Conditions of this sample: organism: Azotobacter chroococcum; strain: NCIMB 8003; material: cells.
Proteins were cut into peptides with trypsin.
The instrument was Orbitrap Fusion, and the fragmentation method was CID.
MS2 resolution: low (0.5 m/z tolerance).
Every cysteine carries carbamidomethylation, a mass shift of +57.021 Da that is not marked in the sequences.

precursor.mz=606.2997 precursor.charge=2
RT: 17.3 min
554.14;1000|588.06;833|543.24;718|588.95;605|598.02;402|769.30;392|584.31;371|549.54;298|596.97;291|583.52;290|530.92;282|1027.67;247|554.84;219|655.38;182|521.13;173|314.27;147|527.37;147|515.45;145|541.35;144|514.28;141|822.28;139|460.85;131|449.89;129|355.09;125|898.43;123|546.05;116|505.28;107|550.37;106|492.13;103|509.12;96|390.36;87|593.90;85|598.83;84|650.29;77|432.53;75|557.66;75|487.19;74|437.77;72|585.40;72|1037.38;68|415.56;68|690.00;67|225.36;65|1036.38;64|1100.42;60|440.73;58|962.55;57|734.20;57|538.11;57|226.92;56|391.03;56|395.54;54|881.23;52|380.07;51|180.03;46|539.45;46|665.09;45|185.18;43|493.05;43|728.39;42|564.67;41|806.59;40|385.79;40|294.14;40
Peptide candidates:
  IAEENAGHSAGR, 99%
Molecular formula: C48H78N18O19; Calculated mass: 1210.5691 Da; Precursor mass error: +13.0 ppm; Share of listed intensity explained: 24%; Backbone bonds with an ion: 8 of 11; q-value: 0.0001; Measured neutral mass: 1210.585 Da
Fragment annotation: y4+ 390.36, y5+ 527.37, y6+ 584.31, y7+ 655.38, y8+ 769.30, y9+ 898.43, y9++ 449.89, y10+ 1027.67, y10++ 514.28, b2+ 185.18, b3+ 314.27, b8+ 822.28, b11+ 1037.38, y10-H2O++ 505.28, b5-H2O+ 539.45, b10-H2O+ 962.55, y6+ M+1 585.40